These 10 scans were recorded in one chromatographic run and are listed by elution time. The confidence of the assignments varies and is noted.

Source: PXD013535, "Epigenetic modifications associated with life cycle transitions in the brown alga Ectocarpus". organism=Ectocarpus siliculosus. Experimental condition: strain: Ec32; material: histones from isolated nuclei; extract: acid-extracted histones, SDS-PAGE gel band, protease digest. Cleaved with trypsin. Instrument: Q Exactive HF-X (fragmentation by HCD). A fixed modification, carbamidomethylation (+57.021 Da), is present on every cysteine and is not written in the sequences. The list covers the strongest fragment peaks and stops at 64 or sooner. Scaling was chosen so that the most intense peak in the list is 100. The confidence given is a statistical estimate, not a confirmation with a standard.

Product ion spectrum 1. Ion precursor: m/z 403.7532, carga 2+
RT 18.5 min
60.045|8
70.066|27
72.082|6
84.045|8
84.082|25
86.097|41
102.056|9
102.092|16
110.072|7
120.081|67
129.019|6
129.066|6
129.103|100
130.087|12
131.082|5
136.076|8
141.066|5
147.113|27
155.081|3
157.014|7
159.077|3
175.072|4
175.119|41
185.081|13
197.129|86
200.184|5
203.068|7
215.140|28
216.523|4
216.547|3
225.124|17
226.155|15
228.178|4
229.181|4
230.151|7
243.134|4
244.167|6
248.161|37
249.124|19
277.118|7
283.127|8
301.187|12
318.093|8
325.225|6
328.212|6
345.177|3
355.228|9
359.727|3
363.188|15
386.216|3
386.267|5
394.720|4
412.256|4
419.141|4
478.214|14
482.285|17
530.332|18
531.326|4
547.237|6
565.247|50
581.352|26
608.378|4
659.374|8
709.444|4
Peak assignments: 175.119 [y1 +R]; 482.285 [y4 +GIH]; 581.352 [y5 +V]; 709.444 [y6 +K]; 355.228 [y6 2+]; 226.155 [b2 +PK]; 325.225 [b3 +V]; 70.066 [imm. P]; 72.082 [imm. V]; 84.082 [imm. K-NH3]; 86.097 [imm. L/I]; 110.072 [imm. H]
First choice: PKVGIHR, tentative, 40%

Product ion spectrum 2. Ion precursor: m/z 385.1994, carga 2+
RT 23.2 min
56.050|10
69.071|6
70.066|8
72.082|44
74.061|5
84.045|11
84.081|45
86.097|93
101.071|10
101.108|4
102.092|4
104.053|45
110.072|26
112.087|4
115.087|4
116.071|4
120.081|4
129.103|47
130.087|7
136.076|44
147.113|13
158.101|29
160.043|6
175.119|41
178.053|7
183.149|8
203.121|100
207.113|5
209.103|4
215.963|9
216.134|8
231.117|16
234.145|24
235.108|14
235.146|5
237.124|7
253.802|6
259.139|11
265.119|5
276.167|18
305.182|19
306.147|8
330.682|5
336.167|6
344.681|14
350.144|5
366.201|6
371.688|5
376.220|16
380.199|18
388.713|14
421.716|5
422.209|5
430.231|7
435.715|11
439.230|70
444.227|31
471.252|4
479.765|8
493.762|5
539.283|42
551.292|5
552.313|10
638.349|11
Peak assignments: 147.113 [y1 +K]; 234.145 [y2 +S]; 305.182 [y3 +A]; 376.220 [y4 +A]; 539.283 [y5 +Y]; 638.349 [y6 +V]; 231.117 [b2 +MV]; 129.103 [y1-H2O]; 130.087 [y1-NH3]; 216.134 [y2-H2O]; 203.121 [a2]; 306.147 [internal-YAA]; 72.082 [imm. V]; 84.081 [imm. K-NH3]; 101.108 [imm. K]; 104.053 [imm. M]; 136.076 [imm. Y]
First choice: MVYAASK, fairly confident, 95%

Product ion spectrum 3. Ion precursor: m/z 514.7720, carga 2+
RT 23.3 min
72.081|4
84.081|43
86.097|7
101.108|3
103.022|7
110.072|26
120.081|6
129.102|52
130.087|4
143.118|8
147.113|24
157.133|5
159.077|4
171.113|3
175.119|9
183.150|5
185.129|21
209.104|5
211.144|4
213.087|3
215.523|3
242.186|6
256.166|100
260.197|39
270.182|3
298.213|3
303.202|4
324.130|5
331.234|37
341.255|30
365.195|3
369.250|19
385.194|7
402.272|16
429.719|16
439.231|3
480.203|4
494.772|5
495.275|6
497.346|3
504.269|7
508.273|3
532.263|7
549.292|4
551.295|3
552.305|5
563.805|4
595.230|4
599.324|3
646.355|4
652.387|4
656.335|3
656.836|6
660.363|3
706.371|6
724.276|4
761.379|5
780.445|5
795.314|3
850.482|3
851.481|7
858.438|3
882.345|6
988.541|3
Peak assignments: no assignments
First choice: unknown

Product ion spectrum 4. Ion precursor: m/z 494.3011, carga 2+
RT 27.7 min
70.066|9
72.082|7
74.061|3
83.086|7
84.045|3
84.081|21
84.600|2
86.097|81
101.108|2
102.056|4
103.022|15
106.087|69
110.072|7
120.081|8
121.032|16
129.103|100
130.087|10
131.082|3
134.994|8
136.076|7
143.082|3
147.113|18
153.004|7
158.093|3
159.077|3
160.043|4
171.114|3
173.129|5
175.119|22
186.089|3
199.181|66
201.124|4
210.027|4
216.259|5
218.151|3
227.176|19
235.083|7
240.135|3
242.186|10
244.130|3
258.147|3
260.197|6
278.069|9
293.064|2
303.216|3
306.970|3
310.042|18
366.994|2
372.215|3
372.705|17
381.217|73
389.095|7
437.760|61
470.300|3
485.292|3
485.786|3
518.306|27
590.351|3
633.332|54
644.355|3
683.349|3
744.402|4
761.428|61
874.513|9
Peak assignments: 147.113 [y1 +K]; 303.216 [y2 +R]; 518.306 [y4 +TN]; 633.332 [y5 +D]; 761.428 [y6 +K]; 381.217 [y6 2+]; 874.513 [y7 +L]; 437.760 [y7 2+]; 227.176 [b2 +LL]; 470.300 [b4 +KD]; 129.103 [y1-H2O]; 130.087 [y1-NH3]; 744.402 [y6-NH3]; 372.215 [y6-H2O 2+]; 372.705 [y6-NH3 2+]; 199.181 [a2]; 485.292 [prec-H2O 2+]; 485.786 [prec-NH3 2+]; 242.186 [internal-LK]; 244.130 [internal-KD]; 74.061 [imm. T]; 84.081 [imm. K-NH3]; 86.097 [imm. L/I]; 101.108 [imm. K]
First choice: LLKDTNRK, fairly confident, 90%

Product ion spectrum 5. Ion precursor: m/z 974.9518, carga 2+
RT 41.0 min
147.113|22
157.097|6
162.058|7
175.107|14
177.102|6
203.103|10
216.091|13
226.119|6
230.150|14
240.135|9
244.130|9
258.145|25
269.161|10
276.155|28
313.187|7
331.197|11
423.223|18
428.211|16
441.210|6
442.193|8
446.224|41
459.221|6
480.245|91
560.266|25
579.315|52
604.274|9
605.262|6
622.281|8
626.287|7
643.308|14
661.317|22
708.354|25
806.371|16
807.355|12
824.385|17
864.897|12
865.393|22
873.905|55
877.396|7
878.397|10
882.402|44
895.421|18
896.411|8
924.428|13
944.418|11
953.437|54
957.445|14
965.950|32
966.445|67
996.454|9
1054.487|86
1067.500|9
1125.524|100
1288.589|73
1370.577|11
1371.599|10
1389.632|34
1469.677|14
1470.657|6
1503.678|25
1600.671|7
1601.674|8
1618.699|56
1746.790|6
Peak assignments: 147.113 [y1 +K]; 276.155 [y2 +E]; 423.223 [y3 +F]; 480.245 [y4 +G]; 579.315 [y5 +V]; 882.402 [y7 +CE(+14.02)]; 953.437 [y8 +A]; 1054.487 [y9 +T]; 1125.524 [y10 +A]; 1288.589 [y11 +Y]; 1389.632 [y12 +T]; 1503.678 [y13 +N]; 1618.699 [y14 +D]; 1746.790 [y15 +K]; 873.905 [y15 2+]; 924.428 [y16 2+ +T]; 203.103 [b2 +TT]; 331.197 [b3 +K]; 446.224 [b4 +D]; 560.266 [b5 +N]; 661.317 [b6 +T]; 824.385 [b7 +Y]; 895.421 [b8 +A]; 996.454 [b9 +T]; 1067.500 [b10 +A]; 1370.577 [b12 +CE(+14.02)]; 258.145 [y2-H2O]; 1601.674 [y14-NH3]; 864.897 [y15-H2O 2+]; 313.187 [b3-H2O]; 428.211 [b4-H2O]; 643.308 [b6-H2O]; 806.371 [b7-H2O]; 807.355 [b7-NH3]; 877.396 [b8-H2O]; 878.397 [b8-NH3]; 605.262 [b11-H2O 2+]; 175.107 [a2]; 965.950 [prec-H2O 2+]; 966.445 [prec-NH3 2+]; 157.097 [internal-VG]; 230.150 [internal-TK]; 244.130 [internal-KD]; 459.221 [internal-TKDN]; 865.393 [y15-H2O 2+ iso1]
First choice: TTKDNTYATACE(+14.02)VGFEK, fairly confident, 95%

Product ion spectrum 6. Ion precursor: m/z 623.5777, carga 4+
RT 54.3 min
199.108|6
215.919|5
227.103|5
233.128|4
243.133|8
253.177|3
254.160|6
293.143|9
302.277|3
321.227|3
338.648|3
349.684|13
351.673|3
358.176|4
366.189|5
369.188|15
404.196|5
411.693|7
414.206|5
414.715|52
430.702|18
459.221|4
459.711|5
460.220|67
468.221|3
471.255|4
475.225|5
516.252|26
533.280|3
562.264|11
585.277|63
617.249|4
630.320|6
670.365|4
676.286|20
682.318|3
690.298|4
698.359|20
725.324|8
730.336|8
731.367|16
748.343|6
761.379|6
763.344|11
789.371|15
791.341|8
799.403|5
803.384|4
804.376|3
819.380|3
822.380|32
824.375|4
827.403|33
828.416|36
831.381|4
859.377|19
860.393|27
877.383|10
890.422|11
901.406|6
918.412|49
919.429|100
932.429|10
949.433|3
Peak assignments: no assignments
First choice: no confident match

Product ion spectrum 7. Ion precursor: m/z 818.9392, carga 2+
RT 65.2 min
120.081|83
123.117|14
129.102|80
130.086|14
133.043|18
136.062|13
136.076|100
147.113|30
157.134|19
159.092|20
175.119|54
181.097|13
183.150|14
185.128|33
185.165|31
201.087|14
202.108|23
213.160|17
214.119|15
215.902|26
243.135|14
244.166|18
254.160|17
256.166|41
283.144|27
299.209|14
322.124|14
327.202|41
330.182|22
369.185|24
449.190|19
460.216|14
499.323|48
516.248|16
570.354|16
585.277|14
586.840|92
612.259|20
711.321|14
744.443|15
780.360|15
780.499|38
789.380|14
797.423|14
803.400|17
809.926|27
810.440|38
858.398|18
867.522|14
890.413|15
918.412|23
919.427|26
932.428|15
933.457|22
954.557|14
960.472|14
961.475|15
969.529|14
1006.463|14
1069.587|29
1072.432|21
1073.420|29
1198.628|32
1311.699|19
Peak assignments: no assignments
First choice: no reliable match

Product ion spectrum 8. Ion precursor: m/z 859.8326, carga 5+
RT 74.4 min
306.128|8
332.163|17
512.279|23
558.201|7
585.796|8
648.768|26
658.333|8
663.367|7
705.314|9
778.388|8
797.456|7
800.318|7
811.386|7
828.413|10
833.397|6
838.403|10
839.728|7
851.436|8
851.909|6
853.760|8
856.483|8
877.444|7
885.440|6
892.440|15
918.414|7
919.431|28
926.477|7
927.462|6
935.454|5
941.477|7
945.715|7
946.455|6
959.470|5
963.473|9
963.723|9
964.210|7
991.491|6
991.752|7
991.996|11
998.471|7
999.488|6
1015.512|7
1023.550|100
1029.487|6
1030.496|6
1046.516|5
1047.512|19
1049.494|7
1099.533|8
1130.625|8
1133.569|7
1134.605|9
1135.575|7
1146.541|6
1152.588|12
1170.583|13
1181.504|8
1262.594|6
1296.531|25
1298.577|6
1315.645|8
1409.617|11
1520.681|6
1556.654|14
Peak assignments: no assignments
First choice: unknown
Some peaks fit a peptide that may have been co-isolated: RVFIM(+15.99)DNCEDLM(+15.99)PEYLQFVK (3+, m/z 860.40): 663.367 [b5]; 778.388 [b6]; 797.456 [y6]; 892.440 [b7]; 1023.550 [y8]; 1170.583 [y9]; 1181.504 [b9]; 1296.531 [b10]; 1409.617 [b11]; 1556.654 [b12]

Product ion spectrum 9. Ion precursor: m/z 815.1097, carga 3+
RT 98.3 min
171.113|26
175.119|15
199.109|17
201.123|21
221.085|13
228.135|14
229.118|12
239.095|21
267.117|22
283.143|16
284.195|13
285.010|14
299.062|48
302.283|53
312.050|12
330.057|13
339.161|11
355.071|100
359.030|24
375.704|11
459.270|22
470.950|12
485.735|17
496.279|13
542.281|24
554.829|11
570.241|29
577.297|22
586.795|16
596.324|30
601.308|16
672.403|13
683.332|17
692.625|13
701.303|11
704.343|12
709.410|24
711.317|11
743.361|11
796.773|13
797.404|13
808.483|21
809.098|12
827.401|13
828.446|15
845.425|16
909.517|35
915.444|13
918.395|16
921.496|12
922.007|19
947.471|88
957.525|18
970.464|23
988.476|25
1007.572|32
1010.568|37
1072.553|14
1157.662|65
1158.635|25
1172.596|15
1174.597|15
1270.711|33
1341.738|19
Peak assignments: no assignments
First choice: unassigned

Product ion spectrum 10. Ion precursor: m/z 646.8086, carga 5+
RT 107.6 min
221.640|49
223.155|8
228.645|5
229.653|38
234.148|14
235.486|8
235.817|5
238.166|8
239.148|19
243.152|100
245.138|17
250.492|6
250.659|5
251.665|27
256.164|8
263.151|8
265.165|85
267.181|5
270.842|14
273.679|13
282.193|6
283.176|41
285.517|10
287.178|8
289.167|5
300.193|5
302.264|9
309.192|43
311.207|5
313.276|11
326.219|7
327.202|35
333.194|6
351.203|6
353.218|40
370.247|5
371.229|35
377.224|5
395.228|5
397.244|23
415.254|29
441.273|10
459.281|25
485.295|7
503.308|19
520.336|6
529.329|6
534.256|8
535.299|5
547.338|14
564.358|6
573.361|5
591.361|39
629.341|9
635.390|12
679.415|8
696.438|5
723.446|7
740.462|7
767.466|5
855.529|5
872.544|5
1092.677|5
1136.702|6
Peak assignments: no assignments
First choice: none found